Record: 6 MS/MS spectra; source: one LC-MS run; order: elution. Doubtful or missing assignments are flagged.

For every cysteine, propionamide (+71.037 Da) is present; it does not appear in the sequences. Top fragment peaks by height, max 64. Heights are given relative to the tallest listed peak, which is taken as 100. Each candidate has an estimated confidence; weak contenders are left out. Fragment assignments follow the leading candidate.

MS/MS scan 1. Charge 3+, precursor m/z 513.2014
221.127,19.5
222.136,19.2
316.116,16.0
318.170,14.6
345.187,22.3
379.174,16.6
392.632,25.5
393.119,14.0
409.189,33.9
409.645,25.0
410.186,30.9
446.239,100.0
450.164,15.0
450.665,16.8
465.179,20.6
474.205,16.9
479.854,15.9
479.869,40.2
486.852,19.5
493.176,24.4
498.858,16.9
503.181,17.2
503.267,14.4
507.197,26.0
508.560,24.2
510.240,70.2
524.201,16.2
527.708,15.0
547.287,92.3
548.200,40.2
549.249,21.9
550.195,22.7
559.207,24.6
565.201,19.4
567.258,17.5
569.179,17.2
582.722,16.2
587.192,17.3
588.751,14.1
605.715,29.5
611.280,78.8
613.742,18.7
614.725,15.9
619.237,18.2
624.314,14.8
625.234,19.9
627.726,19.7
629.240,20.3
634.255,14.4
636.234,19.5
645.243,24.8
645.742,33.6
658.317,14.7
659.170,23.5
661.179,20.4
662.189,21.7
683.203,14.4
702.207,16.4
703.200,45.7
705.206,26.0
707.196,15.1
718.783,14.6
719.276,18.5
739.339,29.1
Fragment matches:
| m/z | ion |
|---|---|
| 409.19 | y3 +SM(+15.99)R |
| 510.24 | y4 +T |
| 611.28 | y5 +T |
| 739.34 | y6 +Q |
| 645.24 | y11^2+ |
| 718.78 | y12^2+ +F |
| 702.21 | b6 |
| 446.24 | y4-CH4SO |
| 547.29 | y5-CH4SO |
| 410.19 | y7-NH3^2+ |
| 636.23 | y11-H2O^2+ |
| 221.13 | a2 |
| 507.20 | p-H2O^3+ |
| 645.74 | y11^2+ isotope |
Call: TFEGVDPQTTSM(+15.99)R and an iron(III) ion in place of three protons (+52.911 Da), position not fixed by the fragments - highly likely, 90%
Organism: Homo sapiens

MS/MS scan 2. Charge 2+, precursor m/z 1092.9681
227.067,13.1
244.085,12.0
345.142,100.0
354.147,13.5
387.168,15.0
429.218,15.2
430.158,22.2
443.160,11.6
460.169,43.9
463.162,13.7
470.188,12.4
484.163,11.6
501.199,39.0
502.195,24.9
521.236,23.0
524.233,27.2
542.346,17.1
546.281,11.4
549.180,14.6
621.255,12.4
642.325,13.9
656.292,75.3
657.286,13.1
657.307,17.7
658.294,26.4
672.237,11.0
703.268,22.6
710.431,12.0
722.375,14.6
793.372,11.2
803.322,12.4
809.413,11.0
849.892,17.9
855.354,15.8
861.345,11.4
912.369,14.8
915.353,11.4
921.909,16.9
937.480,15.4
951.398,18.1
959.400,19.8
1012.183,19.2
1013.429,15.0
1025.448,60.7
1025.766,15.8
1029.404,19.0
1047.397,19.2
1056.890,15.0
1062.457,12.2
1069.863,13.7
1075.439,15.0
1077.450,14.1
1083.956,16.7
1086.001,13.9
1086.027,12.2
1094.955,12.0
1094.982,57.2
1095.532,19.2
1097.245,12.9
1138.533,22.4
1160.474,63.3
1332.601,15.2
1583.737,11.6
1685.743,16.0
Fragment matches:
| m/z | ion |
|---|---|
| 345.14 | y3 +PDN |
| 460.17 | y4 +D |
| 656.29 | y6 +PV |
| 803.32 | y7 +M(+15.99) |
| 1047.40 | y9 +ED |
| 1160.47 | y10 +L |
| 430.16 | b4 |
| 501.20 | b5 +A |
| 855.35 | b8 +PQE |
| 912.37 | b9 +G |
| 1025.45 | b10 +I |
| 1138.53 | b11 +L |
| 227.07 | b2-NH3 |
| 484.16 | b5-NH3 |
| 1083.96 | p-H2O^2+ |
| 524.23 | int(PVDPD) |
Call: NEEGAPQEGILEDM(+15.99)PVDPDN - almost certain, 99%
Precursor mass error: +2.4 ppm
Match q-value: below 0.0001
Organism: Homo sapiens
Specificity: one end was not made by the enzyme

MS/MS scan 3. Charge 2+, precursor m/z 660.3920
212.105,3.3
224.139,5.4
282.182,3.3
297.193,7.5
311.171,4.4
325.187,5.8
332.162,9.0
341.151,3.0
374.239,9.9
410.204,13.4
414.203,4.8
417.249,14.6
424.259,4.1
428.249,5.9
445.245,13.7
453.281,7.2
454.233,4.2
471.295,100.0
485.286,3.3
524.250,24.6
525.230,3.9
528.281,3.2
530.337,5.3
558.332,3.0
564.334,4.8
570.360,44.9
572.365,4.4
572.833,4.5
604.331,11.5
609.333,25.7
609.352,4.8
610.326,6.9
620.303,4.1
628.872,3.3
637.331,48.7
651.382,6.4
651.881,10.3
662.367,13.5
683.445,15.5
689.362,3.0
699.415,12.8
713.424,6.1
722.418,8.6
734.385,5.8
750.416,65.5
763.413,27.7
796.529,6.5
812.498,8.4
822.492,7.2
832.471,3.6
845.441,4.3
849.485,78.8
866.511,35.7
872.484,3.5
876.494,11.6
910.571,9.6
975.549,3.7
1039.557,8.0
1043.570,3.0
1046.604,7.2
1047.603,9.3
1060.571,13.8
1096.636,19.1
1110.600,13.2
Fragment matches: no assignments
Call: no confident match

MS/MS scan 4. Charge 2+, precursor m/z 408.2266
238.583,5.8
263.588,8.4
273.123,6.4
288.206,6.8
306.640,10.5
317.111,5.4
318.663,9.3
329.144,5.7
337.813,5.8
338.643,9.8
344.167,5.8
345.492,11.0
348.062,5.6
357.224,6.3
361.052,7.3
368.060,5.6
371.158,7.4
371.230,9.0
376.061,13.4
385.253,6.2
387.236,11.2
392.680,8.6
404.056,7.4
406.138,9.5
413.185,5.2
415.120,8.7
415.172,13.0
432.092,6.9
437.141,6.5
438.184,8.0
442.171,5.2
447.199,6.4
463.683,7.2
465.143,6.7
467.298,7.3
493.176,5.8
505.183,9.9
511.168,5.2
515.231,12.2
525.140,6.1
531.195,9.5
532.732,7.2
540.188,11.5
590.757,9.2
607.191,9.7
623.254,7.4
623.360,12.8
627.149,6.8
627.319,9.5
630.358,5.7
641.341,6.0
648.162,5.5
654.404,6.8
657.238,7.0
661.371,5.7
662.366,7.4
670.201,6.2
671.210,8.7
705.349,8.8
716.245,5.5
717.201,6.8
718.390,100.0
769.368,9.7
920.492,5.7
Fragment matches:
| m/z | ion |
|---|---|
| 288.21 | y2 +LR |
| 661.37 | y5 +EML |
| 718.39 | y6 +G |
| 415.17 | b4 |
| 641.34 | b6 +LL |
Call: PGEMLLR - highly likely, 95%
Precursor mass error: +1.9 ppm
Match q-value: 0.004
Organism: Homo sapiens
Specificity: one end was not made by the enzyme

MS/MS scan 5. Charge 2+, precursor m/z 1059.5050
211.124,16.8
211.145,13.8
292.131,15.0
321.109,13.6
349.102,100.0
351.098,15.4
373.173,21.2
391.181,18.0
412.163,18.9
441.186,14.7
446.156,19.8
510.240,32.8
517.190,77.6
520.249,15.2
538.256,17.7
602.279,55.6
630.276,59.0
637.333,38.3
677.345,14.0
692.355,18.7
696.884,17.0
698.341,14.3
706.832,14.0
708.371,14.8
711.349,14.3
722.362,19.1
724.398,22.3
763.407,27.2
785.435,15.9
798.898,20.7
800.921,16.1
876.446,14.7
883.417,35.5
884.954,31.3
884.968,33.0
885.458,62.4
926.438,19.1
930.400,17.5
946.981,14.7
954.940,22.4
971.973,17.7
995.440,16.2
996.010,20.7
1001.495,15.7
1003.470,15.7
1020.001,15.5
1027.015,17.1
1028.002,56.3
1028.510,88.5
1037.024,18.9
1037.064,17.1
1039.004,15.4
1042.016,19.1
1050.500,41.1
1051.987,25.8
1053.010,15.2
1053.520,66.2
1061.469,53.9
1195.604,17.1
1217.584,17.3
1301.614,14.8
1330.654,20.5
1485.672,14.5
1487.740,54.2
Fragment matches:
| m/z | ion |
|---|---|
| 724.40 | y6 |
| 1053.52 | y9 +NTN |
| 1487.74 | y13 |
| 800.92 | y14^2+ +I |
| 884.95 | y16^2+ +PA |
| 971.97 | y17^2+ +C |
| 349.10 | b2 +CC |
| 446.16 | b3 +P |
| 517.19 | b4 +A |
| 630.28 | b5 +I |
| 876.45 | y16-NH3^2+ |
| 883.42 | b8-H2O |
| 321.11 | a2 |
| 602.28 | a5 |
| 1050.50 | p-NH3^2+ |
| 885.46 | y16^2+ isotope |
Call: CCPAIGTLYNTNTLESFK as its M+1 isotope - more likely than not, 65%

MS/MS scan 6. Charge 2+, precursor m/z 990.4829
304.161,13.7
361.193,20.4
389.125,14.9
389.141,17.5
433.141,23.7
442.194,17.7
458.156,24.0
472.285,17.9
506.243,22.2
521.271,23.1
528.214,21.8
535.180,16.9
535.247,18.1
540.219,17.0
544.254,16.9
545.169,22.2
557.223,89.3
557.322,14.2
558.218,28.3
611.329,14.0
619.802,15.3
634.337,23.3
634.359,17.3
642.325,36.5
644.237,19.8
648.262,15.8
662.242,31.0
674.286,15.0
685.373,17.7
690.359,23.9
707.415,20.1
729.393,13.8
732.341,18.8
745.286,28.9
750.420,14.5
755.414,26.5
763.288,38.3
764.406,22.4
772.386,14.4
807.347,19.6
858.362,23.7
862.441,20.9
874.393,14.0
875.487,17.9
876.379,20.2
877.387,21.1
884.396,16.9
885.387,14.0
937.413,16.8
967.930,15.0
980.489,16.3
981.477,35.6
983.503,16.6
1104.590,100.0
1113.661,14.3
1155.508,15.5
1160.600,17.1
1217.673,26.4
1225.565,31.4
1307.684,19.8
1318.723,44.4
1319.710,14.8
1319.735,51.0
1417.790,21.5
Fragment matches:
| m/z | ion |
|---|---|
| 521.27 | y4 |
| 634.36 | y5 +L |
| 1104.59 | y9 |
| 1217.67 | y10 +L |
| 1318.72 | y11 +T |
| 1417.79 | y12 +V |
| 389.13 | b4 |
| 662.24 | b6 +CV |
| 763.29 | b7 +T |
| 876.38 | b8 +L |
| 545.17 | b5-H2O |
| 644.24 | b6-H2O |
| 745.29 | b7-H2O |
| 858.36 | b8-H2O |
| 981.48 | p-H2O^2+ |
| 877.39 | b8 isotope |
| 1319.74 | y11 isotope |
Call: N(+0.98)GDTCVTLLDLELYNPK - highly likely, 90%
Precursor mass error: -2.3 ppm
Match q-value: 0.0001
Organism: Homo sapiens

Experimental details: The sample analysed here came from Homo sapiens. Experimental condition: material: cerebral cortex; clinical group: chronic traumatic encephalopathy; extract: sarkosyl-insoluble fraction. The peptides come from proteins digested with trypsin. Acquired on timsTOF Pro.